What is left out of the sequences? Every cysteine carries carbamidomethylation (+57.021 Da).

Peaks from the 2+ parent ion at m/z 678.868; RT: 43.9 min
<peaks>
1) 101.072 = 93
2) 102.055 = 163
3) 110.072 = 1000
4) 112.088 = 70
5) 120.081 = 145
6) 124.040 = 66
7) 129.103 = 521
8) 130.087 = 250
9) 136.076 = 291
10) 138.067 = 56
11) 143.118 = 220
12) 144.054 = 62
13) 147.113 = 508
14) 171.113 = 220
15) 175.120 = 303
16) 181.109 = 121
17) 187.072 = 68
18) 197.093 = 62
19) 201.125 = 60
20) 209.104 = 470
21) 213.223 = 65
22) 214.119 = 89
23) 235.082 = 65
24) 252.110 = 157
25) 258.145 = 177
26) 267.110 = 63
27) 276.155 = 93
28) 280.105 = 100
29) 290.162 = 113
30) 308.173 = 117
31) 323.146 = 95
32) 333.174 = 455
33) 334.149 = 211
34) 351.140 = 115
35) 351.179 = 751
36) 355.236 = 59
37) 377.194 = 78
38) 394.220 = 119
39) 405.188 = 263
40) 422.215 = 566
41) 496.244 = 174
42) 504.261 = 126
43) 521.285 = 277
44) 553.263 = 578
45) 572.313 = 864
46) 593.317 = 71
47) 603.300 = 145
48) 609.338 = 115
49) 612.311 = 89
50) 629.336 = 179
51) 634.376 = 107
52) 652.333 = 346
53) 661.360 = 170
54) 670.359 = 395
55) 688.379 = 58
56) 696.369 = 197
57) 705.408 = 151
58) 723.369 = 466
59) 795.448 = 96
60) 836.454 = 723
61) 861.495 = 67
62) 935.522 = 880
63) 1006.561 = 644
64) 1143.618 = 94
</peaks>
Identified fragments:
immonium H 110.072
y9 935.522
y11(2+) 572.313
b3 351.179
y8 836.454
y10 1006.561
y5 553.263
b4 422.215
y1-H2O 129.103
y1 147.113
internal HA 209.104
y7 723.369
y3 333.174
p-NH3(2+) 670.359
y6 652.333
immonium Y 136.076
b5 521.285
b4-NH3 405.188
y1-NH3 130.087
internal AV-CO 143.118
internal AV 171.113
b3-NH3 334.149
y12(2+) 629.336
y2-H2O 258.145
y4 496.244
immonium E 102.055
internal NH 252.110
b7 705.408
b5-NH3 504.261
internal HA-CO 181.109
a4 394.220
internal HAV 308.173
internal NHA 323.146
y11 1143.618
y2 276.155
b2 214.119
internal GE 187.072
b9 861.495
b2-NH3 197.093
internal AVLA 355.236
b7-NH3 688.379
Possible identities:
1. VNHAVLAVGYGEK | near certain, 99%
Molecular formula: C61H97N17O18 | Monoisotopic mass: 1355.7197 Da | Share of listed intensity explained: 84% | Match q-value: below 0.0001 | Protein: Pro-cathepsin H (CTSH, P09668) | Taxon: Homo sapiens | Precursor neutral mass: 1355.721 Da | Residues the ladder does not order: none

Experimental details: Biological source: Homo sapiens. Experimental condition: time: 7 h; method: label-free. Proteolysis: trypsin. Frag. method: HCD.